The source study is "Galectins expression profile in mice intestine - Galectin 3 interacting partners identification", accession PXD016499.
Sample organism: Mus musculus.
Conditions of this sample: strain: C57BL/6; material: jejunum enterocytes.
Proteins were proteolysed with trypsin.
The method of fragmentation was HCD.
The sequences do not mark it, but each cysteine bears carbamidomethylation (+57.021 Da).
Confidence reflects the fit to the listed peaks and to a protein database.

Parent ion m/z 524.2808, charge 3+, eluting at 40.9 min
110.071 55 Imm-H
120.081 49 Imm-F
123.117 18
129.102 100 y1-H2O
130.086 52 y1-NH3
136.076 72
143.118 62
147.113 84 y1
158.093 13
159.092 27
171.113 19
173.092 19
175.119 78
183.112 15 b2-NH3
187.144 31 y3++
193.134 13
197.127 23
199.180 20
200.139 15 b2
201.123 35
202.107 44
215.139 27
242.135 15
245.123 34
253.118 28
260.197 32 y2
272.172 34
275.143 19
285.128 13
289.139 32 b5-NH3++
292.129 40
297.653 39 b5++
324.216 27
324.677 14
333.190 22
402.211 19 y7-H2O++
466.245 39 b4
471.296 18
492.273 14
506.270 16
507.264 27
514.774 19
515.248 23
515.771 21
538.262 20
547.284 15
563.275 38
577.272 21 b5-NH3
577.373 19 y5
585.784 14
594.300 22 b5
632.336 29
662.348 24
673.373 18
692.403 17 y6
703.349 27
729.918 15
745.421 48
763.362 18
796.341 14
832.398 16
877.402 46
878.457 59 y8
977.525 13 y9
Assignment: KAEHQVGEDGFLLK
Match confidence: 99%
Modified residues: none
Formula: C70H111N19O22
Bond coverage: 9 of 13
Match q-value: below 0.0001